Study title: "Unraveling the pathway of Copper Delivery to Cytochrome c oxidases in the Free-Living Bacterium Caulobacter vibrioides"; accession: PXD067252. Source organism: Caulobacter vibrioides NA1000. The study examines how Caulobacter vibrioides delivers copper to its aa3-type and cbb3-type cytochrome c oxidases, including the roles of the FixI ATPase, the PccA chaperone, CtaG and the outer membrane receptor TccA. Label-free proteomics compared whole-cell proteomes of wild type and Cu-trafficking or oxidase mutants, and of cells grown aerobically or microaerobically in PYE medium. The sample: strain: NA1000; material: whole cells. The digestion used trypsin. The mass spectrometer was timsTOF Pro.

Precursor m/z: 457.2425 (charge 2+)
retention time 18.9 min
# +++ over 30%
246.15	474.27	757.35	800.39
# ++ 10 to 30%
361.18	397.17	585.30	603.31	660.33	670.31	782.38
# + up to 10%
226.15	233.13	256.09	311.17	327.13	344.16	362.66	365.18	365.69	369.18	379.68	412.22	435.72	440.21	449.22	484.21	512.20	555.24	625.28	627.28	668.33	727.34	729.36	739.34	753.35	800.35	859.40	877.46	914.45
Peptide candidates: {"LYYDLAR": "leaning"}
Ion assignments: y2 246.15, y4 474.27, y6 800.39, b3 440.21, b4 555.24, b5 668.33, y6-H2O 782.38, a3 412.22, internal YY 327.13